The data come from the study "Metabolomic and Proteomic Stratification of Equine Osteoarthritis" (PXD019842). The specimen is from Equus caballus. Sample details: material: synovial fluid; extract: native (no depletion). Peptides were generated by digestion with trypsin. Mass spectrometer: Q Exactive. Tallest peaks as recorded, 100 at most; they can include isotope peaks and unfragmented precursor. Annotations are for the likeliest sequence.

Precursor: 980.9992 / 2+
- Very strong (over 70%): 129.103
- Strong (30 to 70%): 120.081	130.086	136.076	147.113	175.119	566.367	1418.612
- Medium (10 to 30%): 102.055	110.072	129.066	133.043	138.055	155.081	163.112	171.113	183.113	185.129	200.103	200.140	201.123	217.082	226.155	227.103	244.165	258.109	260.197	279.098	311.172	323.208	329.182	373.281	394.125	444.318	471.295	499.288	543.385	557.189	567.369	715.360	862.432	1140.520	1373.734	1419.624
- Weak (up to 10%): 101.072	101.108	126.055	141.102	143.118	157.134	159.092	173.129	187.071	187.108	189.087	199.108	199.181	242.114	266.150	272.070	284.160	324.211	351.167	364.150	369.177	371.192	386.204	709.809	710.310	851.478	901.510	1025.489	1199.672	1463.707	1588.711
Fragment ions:
147.113: y1 +K
260.197: y2 +I
373.281: y3 +L
444.318: y4 +A
543.385: y5 +V
200.140: b2 +KA
329.182: b3 +E
386.204: b4 +G
499.288: b5 +I
715.360: b7 +SE
862.432: b8 +F
1025.489: b9 +Y
1140.520: b10 +D
1418.612: b12 +YD
709.809: b12++
1588.711: b14 +VA
129.103: y1-H2O
130.086: y1-NH3
183.113: b2-NH3
311.172: b3-H2O
369.177: b4-NH3
101.108: a1
471.295: a5
258.109: int AEG
364.150: int SEF
371.192: int AEGI
394.125: int DYD
557.189: int YDYD
102.055: immonium E
120.081: immonium F
136.076: immonium Y
710.310: b12++ isotope
1419.624: b12 isotope
Peptide: KAEGISEFYDYDVALIK
Conf.: very strong
Modifications: none; Calculated mass: 1959.9830 Da; Error: +0.5 ppm; Share of listed intensity explained: 54%; Bonds covered: 13 of 16; Order not fixed by the main ion series: K1-A2, S6-E7, Y11-D12